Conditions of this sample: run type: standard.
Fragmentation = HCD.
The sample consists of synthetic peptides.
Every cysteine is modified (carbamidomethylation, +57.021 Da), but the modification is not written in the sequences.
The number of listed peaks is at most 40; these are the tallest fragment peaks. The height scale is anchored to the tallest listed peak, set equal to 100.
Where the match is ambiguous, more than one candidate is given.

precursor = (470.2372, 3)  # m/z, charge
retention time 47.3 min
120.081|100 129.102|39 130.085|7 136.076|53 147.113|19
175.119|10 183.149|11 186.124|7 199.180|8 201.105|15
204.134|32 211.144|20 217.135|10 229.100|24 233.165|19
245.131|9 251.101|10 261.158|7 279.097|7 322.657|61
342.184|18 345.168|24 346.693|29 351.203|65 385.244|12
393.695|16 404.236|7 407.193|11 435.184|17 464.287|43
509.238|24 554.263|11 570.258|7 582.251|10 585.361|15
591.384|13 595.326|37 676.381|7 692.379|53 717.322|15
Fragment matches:
147.113 y1 +K
204.134 y2 +G
351.203 y3 +F
464.287 y4 +I
595.326 y5 +M
692.379 y6 +P
346.693 y6(2+)
407.193 b3 +YKD
570.258 b4 +Y
717.322 b5 +F
129.102 y1-H2O
130.085 y1-NH3
186.124 y2-H2O
201.105 internal-PM-CO
217.135 internal-FP-CO
229.100 internal-PM
233.165 internal-IF-CO
245.131 internal-FP
251.101 internal-DY-CO
261.158 internal-IF
279.097 internal-DY
342.184 internal-PMI
554.263 internal-KDYF
120.081 immonium F
136.076 immonium Y
Top hit: YKDYFPMIFGK, firm, 99%
Formula: C70H97N13O16S | Monoisotopic mass: 1407.6897 Da | Matched intensity: 72%